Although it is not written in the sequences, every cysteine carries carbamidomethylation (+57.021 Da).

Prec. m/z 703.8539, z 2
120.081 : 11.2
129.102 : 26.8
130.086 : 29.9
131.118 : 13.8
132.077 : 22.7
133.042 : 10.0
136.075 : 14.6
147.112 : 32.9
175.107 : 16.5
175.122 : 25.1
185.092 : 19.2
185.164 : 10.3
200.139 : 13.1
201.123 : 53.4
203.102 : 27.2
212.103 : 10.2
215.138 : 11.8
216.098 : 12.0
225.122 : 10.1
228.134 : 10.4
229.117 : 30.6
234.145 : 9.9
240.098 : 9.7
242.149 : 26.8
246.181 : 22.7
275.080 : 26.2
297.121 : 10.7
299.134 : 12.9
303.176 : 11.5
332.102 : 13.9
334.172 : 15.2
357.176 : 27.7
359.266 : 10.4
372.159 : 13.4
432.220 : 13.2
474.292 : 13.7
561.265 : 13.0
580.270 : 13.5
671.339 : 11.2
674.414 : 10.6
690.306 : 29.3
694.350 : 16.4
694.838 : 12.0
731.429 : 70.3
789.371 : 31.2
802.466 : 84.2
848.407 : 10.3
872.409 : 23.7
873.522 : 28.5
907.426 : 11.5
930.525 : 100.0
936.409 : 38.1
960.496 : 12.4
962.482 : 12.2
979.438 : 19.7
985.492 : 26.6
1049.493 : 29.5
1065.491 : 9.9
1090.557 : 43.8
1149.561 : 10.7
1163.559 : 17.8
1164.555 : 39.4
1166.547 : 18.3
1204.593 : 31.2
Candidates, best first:
1. TTNCGAAGSIDIVK	secure
Modifications: only the fixed ones
Chemical formula: C57H99N17O22S
Calculated mass: 1405.6871 Da
Mass error: +4.3 ppm
Share of listed intensity explained: 42%
Backbone bonds with an ion: 10 of 13
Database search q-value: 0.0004
Peak assignments: 129.10 = y1-H2O; 130.09 = y1-NH3; 133.04 = immonium C(cam); 147.11 = y1; 175.11 = a2; 185.09 = b2-H2O; 203.10 = b2; 216.10 = internal-AGS; 246.18 = y2; 299.13 = b3-H2O; 332.10 = internal-NCG; 359.27 = y3; 474.29 = y4; 674.41 = y6; 694.84 = precursor-H2O++; 731.43 = y7; 802.47 = y8; 930.53 = y10; 1090.56 = y11; 1204.59 = y12

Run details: Proteins were digested with trypsin. Ion dissociation was performed by HCD.